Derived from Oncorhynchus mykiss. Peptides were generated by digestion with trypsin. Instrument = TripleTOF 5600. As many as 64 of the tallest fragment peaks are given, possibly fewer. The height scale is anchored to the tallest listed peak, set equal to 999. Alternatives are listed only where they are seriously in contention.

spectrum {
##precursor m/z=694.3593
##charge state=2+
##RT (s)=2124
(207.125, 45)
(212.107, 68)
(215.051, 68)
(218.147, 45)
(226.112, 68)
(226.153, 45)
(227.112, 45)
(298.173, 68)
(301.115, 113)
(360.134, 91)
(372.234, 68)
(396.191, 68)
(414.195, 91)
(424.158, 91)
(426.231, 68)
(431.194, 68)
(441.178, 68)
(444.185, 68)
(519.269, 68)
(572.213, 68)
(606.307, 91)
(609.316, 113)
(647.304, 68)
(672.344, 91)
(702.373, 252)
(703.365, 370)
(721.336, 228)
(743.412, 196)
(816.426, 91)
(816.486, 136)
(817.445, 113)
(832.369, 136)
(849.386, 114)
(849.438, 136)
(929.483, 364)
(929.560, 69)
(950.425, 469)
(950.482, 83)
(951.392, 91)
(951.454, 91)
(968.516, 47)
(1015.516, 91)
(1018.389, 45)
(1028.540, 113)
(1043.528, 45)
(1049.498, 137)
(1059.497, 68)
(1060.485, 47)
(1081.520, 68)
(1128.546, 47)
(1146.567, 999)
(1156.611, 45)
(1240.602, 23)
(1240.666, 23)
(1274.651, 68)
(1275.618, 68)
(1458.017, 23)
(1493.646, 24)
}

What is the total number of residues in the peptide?
14 amino acid residues.

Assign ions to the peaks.
int(PVT): 298.173
int(PVTQ): 426.231
y5+: 519.269
y6+: 606.307
y12++: 609.316
y7+: 721.336
y8-NH3+: 832.369
y8+: 849.386
y9+: 950.425
y10+: 1049.498
y11-H2O+: 1128.546
y11+: 1146.567

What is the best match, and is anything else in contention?
LGAPVTQDSGDSLK (prob. 99%)